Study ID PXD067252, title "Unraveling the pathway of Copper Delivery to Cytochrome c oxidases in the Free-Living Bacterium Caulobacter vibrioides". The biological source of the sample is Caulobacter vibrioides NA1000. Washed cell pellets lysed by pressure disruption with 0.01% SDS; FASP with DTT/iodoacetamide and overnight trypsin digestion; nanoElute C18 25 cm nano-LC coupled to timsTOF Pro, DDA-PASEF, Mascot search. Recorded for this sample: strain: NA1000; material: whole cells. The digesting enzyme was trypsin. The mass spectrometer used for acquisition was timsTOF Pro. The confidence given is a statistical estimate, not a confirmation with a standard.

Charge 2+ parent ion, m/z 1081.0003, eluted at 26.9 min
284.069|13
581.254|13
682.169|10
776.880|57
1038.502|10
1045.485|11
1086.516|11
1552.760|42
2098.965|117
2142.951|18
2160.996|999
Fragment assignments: [(776.880, "y14^2+"), (1045.485, "y19^2+"), (1552.760, "y14"), (2160.996, "p")]
Proposed sequence: AASESYPPYNVEQAEHGGVR
Confidence: 0.60